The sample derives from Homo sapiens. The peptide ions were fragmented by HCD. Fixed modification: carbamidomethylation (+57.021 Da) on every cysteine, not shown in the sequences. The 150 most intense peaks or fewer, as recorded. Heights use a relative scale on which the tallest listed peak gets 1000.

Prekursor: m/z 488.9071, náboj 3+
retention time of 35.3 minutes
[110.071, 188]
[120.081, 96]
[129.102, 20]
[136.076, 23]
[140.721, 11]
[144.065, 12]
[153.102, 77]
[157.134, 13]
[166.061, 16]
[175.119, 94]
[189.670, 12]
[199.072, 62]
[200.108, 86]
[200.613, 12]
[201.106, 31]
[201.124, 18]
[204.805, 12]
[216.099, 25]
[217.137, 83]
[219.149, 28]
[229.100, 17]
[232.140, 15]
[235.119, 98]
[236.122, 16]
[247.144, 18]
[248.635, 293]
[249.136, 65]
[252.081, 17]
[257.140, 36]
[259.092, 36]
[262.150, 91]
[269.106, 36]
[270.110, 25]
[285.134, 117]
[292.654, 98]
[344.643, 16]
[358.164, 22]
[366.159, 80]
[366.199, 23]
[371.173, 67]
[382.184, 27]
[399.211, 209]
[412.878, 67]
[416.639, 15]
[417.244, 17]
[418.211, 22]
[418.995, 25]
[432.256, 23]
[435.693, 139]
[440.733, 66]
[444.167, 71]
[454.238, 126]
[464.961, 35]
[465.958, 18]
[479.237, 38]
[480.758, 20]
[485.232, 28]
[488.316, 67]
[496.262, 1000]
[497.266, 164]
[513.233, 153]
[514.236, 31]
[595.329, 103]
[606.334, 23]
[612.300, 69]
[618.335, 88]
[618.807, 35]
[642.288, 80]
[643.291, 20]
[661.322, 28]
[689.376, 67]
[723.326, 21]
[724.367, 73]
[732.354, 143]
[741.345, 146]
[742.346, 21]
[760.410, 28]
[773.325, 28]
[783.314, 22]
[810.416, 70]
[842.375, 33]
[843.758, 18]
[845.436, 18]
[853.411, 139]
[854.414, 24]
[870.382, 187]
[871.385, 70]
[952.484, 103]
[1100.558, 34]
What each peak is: 110.071 is imm. H | 120.081 is imm. F | 175.119 is y1 | 200.108 is y3++ | 201.106 is a2 | 219.149 is internal FV-CO | 229.100 is b2 | 235.119 is internal PH | 236.122 is internal PH M+1 | 247.144 is internal FV | 248.635 is y4++ | 249.136 is y4++ M+1 | 257.140 is internal HF-CO | 259.092 is internal EE | 262.150 is y2 | 269.106 is internal MH | 285.134 is internal HF | 358.164 is internal VEE | 366.159 is b3 | 371.173 is b6++ | 382.184 is y3-NH3 | 399.211 is y3 | 412.878 is y10+++ | 418.211 is y7-H2O++ | 435.693 is b7++ | 479.237 is y4-NH3 | 485.232 is b8++ | 496.262 is y4 | 497.266 is y4 M+1 | 513.233 is b4 | 514.236 is b4 M+1 | 595.329 is y5 | 612.300 is b5 | 618.807 is y10++ | 723.326 is b6-H2O | 724.367 is y6 | 741.345 is b6 | 742.346 is b6 M+1 | 853.411 is y7 | 854.414 is y7 M+1 | 870.382 is b7 | 871.385 is b7 M+1 | 952.484 is y8
ID: PMHFVEEVPHSR [0.99]
Modified residues: none | Chemical formula: C65H97N19O18S | Calculated mass: 1463.6980 Da | Error: +1.0 ppm | Backbone bonds with an ion: 10 of 11 | Protein match: Ribitol-5-phosphate transferase FKTN (FKTN, O75072) | Species: Homo sapiens